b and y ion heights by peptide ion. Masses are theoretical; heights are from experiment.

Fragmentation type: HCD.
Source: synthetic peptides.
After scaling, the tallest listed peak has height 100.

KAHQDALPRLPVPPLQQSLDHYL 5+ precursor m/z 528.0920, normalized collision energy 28
  132.102 6% = y1
  295.165 1% = y2
  326.164 1% = b6²⁺
  330.671 1% = y5²⁺
  374.187 1% = y6²⁺
  377.552 3% = b10³⁺
  382.706 4% = b7²⁺
  409.903 7% = b11³⁺
  432.224 4% = y3
  442.926 67% = b12³⁺
  475.277 15% = b13³⁺
  502.246 1% = y8²⁺
  507.628 3% = b14³⁺
  545.323 1% = b15³⁺
  547.251 6% = y4
  565.825 9% = b10²⁺
  614.352 1% = b11²⁺
  651.321 1% = b6
  660.335 8% = y5
  663.886 100% = b12²⁺
  697.401 2% = b19³⁺
  712.412 3% = b13²⁺
  747.367 17% = y6
  817.480 9% = b15²⁺
  875.426 10% = y7
  881.510 1% = b16²⁺

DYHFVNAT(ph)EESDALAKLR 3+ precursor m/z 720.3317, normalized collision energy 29
  175.119 33% = y1
  288.203 41% = y2
  300.713 22% = y5²⁺
  336.232 34% = y6²⁺
  416.156 100% = b3
  416.298 27% = y3
  437.261 48% = y8²⁺
  487.335 93% = y4
  501.783 23% = y9²⁺
  563.225 40% = b4
  566.304 29% = y10²⁺
  600.419 48% = y5
  662.293 53% = b5
  671.456 38% = y6
  776.336 29% = b6
  786.483 66% = y7
  872.419 22% = y15²⁺
  873.515 77% = y8
  1002.558 23% = y9

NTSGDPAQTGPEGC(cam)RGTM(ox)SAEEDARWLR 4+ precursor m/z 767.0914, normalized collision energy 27
  175.119 2% = y1
  216.098 38% = b2
  303.130 2% = b3
  351.214 11% = y5²⁺
  473.249 1% = y7²⁺
  475.178 12% = b5
  637.625 1% = y16³⁺
  643.268 2% = b7
  712.990 4% = y18³⁺
  731.997 12% = y19³⁺
  765.680 18% = y20³⁺
  771.327 1% = b8
  808.366 12% = y21³⁺
  832.045 6% = y22³⁺
  864.396 100% = y23³⁺
  872.374 1% = b9
  902.738 8% = y24³⁺
  921.745 30% = y25³⁺
  950.756 54% = y26³⁺
  955.933 1% = y16²⁺

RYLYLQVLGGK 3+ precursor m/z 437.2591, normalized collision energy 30
  147.113 16% = y1
  187.624 1% = y4²⁺
  204.134 13% = y2
  261.156 46% = y3
  298.663 1% = b4²⁺
  320.172 6% = b2
  355.205 2% = b5²⁺
  374.240 43% = y4
  433.256 41% = b3
  473.308 37% = y5
  596.319 100% = b4
  601.367 21% = y6
  709.403 32% = b5
  714.451 4% = y7
  837.462 22% = b6
  936.530 2% = b7

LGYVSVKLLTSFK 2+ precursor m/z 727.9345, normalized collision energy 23
  147.113 26% = y1
  171.113 3% = b2
  294.181 19% = y2
  334.176 67% = b3
  381.213 23% = y3
  433.245 30% = b4
  482.261 37% = y4
  511.816 17% = y9²⁺
  520.277 7% = b5
  561.350 52% = y10²⁺
  595.345 27% = y5
  619.345 16% = b6
  642.882 68% = y11²⁺
  671.392 53% = y12²⁺
  708.429 42% = y6
  747.440 14% = b7
  836.524 66% = y7
  860.524 24% = b8
  935.592 28% = y8
  973.608 25% = b9
  1022.624 100% = y9
  1074.656 17% = b10
  1121.693 23% = y10
  1161.688 6% = b11

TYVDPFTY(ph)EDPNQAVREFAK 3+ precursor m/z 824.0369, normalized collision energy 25
  147.113 2% = y1
  218.150 1% = y2
  265.118 99% = b2
  364.187 20% = b3
  479.214 33% = b4
  576.266 1% = b5
  580.315 18% = y10²⁺
  637.828 2% = y11²⁺
  650.362 2% = y5
  702.349 2% = y12²⁺
  723.335 2% = b6
  820.468 1% = y7
  823.864 5% = y13²⁺
  824.383 90% = b7
  874.388 10% = y14²⁺
  947.922 14% = y15²⁺
  988.925 2% = b16²⁺
  996.449 100% = y16²⁺
  1053.962 53% = y17²⁺
  1103.496 45% = y18²⁺
  1159.622 8% = y10
  1185.028 1% = y19²⁺
  1311.482 2% = b10

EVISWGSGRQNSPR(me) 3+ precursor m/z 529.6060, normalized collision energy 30
  189.135 2% = y1
  229.118 13% = b2
  342.202 1% = b3
  414.725 2% = y7²⁺
  458.241 6% = y8²⁺
  486.752 72% = y9²⁺
  487.262 18% = y4
  579.792 47% = y10²⁺
  615.314 3% = b5
  623.308 100% = y11²⁺
  679.850 74% = y12²⁺
  729.384 2% = y13²⁺